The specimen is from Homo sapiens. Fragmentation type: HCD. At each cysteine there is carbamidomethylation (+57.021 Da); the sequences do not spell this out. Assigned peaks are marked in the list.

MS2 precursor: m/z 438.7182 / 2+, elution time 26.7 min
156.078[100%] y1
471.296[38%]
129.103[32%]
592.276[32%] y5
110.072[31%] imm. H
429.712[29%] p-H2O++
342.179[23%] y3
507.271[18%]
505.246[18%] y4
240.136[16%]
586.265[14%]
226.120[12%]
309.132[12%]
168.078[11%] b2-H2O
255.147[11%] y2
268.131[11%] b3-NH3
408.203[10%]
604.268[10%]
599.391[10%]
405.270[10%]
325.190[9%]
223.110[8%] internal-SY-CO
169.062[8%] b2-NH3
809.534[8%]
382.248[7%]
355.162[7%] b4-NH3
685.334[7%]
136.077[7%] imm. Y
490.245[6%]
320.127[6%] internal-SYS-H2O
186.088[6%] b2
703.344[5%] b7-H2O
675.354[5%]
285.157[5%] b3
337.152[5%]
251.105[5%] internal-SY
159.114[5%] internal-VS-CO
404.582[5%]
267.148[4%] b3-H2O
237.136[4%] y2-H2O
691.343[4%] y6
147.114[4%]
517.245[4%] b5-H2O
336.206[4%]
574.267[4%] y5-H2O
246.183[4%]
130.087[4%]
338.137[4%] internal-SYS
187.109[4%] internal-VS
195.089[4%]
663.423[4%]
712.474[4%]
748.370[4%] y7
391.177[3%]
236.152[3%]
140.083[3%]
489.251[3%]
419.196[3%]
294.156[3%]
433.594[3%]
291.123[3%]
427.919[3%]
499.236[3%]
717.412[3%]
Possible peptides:
1) QGVSYSVH (0.99)
Chemical formula: C38H57N11O13
Monoisotopic mass: 875.4137 Da
Error: +9.2 ppm
Share of listed intensity explained: 55%
Cleavages seen: 7 of 7
From protein: Mitotic interactor and substrate of PLK1 (MISP, Q8IVT2)
Location: 64-71
Probable co-eluting peptide: NGHVVPIKPQVK (3+), giving 147.114 = y1 | 246.183 = y2 | 309.132 = b3 | 408.203 = b4 | 471.296 = y4 | 507.271 = b5 | 599.391 = y5 | 712.474 = y6 | 717.412 = b7 | 809.534 = y7